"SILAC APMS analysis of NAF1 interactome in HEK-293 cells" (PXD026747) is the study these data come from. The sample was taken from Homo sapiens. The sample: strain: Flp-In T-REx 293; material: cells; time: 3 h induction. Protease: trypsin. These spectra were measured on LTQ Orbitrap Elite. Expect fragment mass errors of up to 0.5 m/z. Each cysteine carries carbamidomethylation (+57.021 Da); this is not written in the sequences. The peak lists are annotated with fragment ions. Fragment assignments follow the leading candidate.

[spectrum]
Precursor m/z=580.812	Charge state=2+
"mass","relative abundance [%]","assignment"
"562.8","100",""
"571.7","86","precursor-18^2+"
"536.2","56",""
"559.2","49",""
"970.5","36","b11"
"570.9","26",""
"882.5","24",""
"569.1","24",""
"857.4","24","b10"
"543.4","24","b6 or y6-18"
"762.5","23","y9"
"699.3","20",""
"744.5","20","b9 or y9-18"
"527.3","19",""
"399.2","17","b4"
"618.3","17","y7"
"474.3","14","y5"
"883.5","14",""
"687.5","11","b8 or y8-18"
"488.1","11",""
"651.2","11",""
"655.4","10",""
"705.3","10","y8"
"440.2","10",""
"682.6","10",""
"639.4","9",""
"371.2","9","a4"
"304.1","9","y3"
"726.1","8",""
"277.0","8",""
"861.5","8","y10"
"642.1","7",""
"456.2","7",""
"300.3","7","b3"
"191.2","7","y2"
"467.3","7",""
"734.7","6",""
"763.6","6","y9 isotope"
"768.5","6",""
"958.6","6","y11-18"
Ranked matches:
  ALDVGSGSGILTA: 99%
Monoisotopic mass: 1159.6085 Da; Share of listed intensity explained: 43%; Cleavages seen: 7 of 12; From protein: Protein-L-isoaspartate(D-aspartate) O-methyltransferase (PCMT1, P22061); Residues: 82-94; Neutral mass: 1159.609 Da; Cleavage: one end was not made by the enzyme